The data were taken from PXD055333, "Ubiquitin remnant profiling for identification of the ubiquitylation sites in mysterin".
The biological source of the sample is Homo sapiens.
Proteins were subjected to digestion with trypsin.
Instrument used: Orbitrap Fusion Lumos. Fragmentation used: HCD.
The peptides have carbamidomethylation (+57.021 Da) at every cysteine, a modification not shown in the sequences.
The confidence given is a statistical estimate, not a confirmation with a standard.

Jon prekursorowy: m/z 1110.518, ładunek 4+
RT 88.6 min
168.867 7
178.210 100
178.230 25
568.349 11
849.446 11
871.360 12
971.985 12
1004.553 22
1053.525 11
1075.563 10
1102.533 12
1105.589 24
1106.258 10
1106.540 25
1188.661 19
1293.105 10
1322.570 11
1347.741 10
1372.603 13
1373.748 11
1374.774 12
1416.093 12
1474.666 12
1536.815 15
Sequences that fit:
  MTVAHMWFDNQIHEADTTENQSGVSFDK(+114.04)TSATWLALSR: 60%
Neutral mass: 4438.043 Da
Fragment matches:
y9	1004.553
precursor-NH3^4+	1106.258
b23^2+	1322.570
y11	1347.741
b12	1474.666